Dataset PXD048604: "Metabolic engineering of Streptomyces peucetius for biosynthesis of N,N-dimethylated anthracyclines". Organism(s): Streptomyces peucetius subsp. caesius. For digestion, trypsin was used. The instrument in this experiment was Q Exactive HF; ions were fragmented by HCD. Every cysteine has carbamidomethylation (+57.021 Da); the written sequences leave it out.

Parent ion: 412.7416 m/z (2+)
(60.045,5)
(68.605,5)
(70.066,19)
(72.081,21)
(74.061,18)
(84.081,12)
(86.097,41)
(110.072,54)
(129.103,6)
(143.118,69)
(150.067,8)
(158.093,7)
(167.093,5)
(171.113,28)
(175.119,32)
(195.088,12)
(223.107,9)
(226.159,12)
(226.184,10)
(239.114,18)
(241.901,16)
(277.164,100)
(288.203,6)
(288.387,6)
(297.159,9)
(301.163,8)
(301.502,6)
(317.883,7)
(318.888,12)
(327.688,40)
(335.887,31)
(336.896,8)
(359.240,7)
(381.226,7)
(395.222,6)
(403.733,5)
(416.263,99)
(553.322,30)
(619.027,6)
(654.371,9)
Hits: {"GLTHGALR": "99%"}
Modified residues: none
Monoisotopic mass: 823.4664 Da
Precursor mass error: +2.7 ppm
Intensity explained: 72%
Fragment annotation:
(60.045,5) <?>
(68.605,5) <?>
(70.066,19) <?>
(72.081,21) <?>
(74.061,18) <imm(T)>
(84.081,12) <?>
(86.097,41) <imm(L/I)>
(110.072,54) <imm(H)>
(129.103,6) <?>
(143.118,69) <a2>
(150.067,8) <?>
(158.093,7) <y1-NH3>
(167.093,5) <internal HG-CO>
(171.113,28) <b2>
(175.119,32) <y1>
(195.088,12) <internal HG>
(223.107,9) <?>
(226.159,12) <?>
(226.184,10) <?>
(239.114,18) <internal TH>
(241.901,16) <?>
(277.164,100) <y5++>
(288.203,6) <y2>
(288.387,6) <?>
(297.159,9) <?>
(301.163,8) <?>
(301.502,6) <?>
(317.883,7) <?>
(318.888,12) <?>
(327.688,40) <y6++>
(335.887,31) <?>
(336.896,8) <?>
(359.240,7) <y3>
(381.226,7) <?>
(395.222,6) <?>
(403.733,5) <prec-H2O++>
(416.263,99) <y4>
(553.322,30) <y5>
(619.027,6) <?>
(654.371,9) <y6>